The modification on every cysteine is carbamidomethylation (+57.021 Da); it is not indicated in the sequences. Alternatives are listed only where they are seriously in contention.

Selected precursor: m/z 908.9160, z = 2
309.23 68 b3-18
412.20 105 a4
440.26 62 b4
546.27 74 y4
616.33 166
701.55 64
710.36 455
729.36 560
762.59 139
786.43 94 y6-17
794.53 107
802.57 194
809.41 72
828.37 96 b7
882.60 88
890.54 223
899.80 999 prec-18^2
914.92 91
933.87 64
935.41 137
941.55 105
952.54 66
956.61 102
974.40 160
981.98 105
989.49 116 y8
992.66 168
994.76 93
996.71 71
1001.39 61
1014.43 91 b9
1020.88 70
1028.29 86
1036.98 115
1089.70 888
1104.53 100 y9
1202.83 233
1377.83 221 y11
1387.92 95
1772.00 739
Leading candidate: DPNISWDSVQENWVK
Conf.: almost certain
Formula: C81H117N21O27
Precursor error: -13.9 ppm
From protein: DUF4242 (dnm_073450, A0A975BTC4)
Organism: Desulfonema magnum
Stretches of unproven order: D1-I4, S5-W6, S8-V9, Q10-E11, N12-K15

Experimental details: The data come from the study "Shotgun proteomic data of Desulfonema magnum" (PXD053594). The material is from Desulfonema magnum str. Montpellier. Sample details: material: cells; medium: benzoate; extract: whole-cell lysate, in-solution tryptic digest (shotgun). Protein digestion was performed with trypsin. Acquisition was done on Bruker Daltonics amaZon series. Fragment m/z values are accurate only to about 0.5.